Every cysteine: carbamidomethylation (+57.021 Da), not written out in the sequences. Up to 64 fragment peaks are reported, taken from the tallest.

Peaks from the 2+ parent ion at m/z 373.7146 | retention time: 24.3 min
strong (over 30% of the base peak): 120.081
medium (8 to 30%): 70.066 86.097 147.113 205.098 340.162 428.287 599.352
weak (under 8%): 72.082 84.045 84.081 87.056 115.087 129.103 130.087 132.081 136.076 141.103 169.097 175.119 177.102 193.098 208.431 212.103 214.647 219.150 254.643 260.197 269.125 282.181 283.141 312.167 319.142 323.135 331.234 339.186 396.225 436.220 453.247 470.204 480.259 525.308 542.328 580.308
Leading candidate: FGNPAIK
Confidence: 99%
Mods: none
Bonds covered: 6 of 6
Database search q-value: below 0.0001
From protein: Type VI secretion system tube protein Hcp (hcp, A0A106IEA9)
Measured neutral mass: 745.415 Da
Fragment assignments: P immonium 70.066 | K-NH3 immonium 84.081 | L/I immonium 86.097 | N immonium 87.056 | F immonium 120.081 | y1-H2O 129.103 | y1-NH3 130.087 | int(PA-CO) 141.103 | y1 147.113 | int(PA) 169.097 | a2 177.102 | b2 205.098 | int(NP) 212.103 | y4++ 214.647 | y2 260.197 | int(GNP) 269.125 | int(PAI) 282.181 | int(NPA) 283.141 | b3 319.142 | y3 331.234 | int(GNPA) 340.162 | int(NPAI) 396.225 | y4 428.287 | b5-NH3 470.204 | y5-NH3 525.308 | y5 542.328 | y6 599.352

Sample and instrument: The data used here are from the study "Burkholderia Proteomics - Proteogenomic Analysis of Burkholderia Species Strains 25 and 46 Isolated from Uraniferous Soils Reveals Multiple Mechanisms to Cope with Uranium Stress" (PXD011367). The sample material stems from Burkholderia sp. H5.7(2011). Two Burkholderia strains isolated from uranium-contaminated soil were grown in microcosms with or without uranyl nitrate to study how they cope with uranium stress. Cell proteomes from treated and untreated cultures at day 1, the time of maximum uranium depletion, were compared by label-free shotgun proteomics alongside genome sequencing. The sample: strain: SRS-46; genome: SAMN08567954; material: cells; treatment: uranyl nitrate; dose: 1000 µM uranium; time: 1 day; medium: 4 M medium with 0.04% yeast extract. Cleaved with trypsin. Data were collected on Q Exactive.